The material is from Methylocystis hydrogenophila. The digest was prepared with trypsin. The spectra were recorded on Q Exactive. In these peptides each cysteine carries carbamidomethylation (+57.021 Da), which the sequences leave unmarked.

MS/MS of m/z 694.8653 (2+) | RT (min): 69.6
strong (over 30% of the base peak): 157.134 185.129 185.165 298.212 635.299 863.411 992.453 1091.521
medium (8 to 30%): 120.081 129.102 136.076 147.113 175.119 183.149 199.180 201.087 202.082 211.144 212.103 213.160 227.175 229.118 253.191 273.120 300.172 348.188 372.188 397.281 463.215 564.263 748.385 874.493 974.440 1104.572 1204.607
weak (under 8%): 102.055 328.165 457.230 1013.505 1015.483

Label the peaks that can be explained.
147.11 -> y1, 348.19 -> y4, 463.22 -> y5, 564.26 -> y6, 635.30 -> y7, 748.39 -> y8, 863.41 -> y9, 992.45 -> y10, 1091.52 -> y11, 1204.61 -> y12, 185.13 -> b2, 298.21 -> b3, 397.28 -> b4, 129.10 -> y1-H2O, 974.44 -> y10-H2O, 157.13 -> a2, 185.17 -> internal LV-CO, 199.18 -> internal LL-CO, 202.08 -> internal GGS, 213.16 -> internal LV, 227.18 -> internal LL, 229.12 -> internal VE, 457.23 -> internal LVED, 102.06 -> E immonium

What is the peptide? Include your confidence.
ALLVEDLATDGGSK
Match probability: 0.99

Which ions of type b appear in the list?
b2, b3 and b4.

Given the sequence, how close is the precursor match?
m/z (calc) = 694.8670; error = -2.5 ppm.

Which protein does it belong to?
Orotate phosphoribosyltransferase (pyrE, A0A9W6GV41, Methylocystis echinoides), residues 125 to 138; the same sequence is also encoded elsewhere (other genes: 1).

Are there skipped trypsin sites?
No missed sites.